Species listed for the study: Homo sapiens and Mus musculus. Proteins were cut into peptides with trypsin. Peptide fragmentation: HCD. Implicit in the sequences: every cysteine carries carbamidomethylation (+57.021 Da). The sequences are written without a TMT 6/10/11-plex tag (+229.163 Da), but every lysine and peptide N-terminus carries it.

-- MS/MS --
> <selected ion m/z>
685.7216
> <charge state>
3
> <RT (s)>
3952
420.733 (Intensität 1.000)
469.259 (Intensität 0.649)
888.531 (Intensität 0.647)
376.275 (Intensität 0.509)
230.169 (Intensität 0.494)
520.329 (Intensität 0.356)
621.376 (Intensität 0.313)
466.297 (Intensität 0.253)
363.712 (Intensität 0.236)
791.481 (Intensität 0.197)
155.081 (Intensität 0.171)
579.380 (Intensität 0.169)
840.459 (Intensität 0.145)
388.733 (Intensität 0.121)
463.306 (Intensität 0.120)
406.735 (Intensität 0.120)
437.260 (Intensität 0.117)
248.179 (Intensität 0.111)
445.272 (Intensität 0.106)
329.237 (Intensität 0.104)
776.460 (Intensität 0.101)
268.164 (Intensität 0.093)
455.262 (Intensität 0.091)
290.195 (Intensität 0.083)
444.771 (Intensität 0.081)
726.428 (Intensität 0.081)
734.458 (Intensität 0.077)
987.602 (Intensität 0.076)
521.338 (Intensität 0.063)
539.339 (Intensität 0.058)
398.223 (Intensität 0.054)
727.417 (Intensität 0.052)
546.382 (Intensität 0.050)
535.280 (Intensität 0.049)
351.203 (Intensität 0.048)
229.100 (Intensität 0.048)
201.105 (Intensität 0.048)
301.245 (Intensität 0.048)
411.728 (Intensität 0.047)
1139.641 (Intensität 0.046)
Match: VHLM[Oxidation]NPMVPGLTGSK 99%
Share of listed intensity explained: 84%; Bonds covered: 14 of 14; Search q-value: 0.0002; Measured neutral mass: 2054.143 Da
Fragment assignments:
- PG internal, 155.081
- PM-CO internal, 201.105
- PM internal, 229.100
- whole tag, 230.169
- PGL internal, 268.164
- b3(2+), 290.195
- a1, 301.245
- b1, 329.237
- b4(2+), 363.712
- y1, 376.275
- b5-H2O(2+), 411.728
- b5(2+), 420.733
- y7(2+), 444.771
- y2, 463.306
- b2, 466.297
- b6(2+), 469.259
- y3, 520.329
- b3, 579.380
- y4, 621.376
- y5, 734.458
- b5-CH4SO, 776.460
- y6, 791.481
- b5, 840.459
- y7, 888.531
- y8, 987.602